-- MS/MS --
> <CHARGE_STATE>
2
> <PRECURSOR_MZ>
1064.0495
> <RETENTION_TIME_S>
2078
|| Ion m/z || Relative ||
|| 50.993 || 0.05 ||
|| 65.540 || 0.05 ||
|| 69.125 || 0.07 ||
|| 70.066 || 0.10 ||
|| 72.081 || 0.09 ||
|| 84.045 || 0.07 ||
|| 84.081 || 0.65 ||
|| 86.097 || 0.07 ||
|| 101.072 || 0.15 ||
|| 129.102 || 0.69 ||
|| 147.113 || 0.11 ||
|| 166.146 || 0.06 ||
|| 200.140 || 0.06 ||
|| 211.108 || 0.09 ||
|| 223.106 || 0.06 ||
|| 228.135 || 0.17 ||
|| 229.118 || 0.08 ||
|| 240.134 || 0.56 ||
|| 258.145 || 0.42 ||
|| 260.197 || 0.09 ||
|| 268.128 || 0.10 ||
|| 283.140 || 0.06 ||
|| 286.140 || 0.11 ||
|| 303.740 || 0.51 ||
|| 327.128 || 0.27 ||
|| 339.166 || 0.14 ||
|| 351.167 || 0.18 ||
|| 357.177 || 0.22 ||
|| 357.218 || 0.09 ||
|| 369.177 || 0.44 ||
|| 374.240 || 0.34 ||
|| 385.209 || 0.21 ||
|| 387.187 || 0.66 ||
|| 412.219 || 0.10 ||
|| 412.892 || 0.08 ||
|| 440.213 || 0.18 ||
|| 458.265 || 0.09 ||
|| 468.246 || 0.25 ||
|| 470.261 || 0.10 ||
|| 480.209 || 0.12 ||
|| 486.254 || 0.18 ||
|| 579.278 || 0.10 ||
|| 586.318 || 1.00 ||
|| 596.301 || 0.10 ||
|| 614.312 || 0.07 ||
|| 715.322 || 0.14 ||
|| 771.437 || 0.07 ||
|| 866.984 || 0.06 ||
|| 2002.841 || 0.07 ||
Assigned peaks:
70.066 → imm P
72.081 → imm V
84.045 → imm E-H2O
84.081 → imm K-NH3
86.097 → imm L/I
101.072 → imm Q
129.102 → y1-H2O
147.113 → y1
200.140 → internal VQ-CO
211.108 → internal EV-H2O
228.135 → internal VQ
229.118 → internal EV
240.134 → b2-H2O
258.145 → b2
260.197 → y2
327.128 → internal PDN
339.166 → internal EVQ-H2O
357.177 → internal EVQ
357.218 → y3-NH3
369.177 → b3-H2O
374.240 → y3
387.187 → b3
440.213 → internal PDNI
468.246 → b4-H2O
470.261 → internal EVQL
486.254 → b4
586.318 → y5
596.301 → b5-H2O
614.312 → b5
771.437 → y7
Leading candidate: EKEVQLASEDLNGKPDNIK (confidence 0.99)
PTMs: none; Protein: Elongation factor Ts (tsf, A0A3F3GZQ5); Residues: 206-224; Taxon: Fructobacillus tropaeoli; Neutral mass: 2126.084 Da; Order not fixed by the main ion series: E1-K2, L6-N12, G13-K14, P15-D16

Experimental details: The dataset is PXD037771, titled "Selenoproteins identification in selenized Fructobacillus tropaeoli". Organism of origin: Fructobacillus tropaeoli. Conditions of this sample: strain: CRL 2034; material: cell-free extract; medium: MRSf; time: 24 h growth; extract: size-exclusion chromatography selenium peak fraction, trypsin digest. The digest was prepared with trypsin. How were the spectra acquired? On Q Exactive HF, using HCD.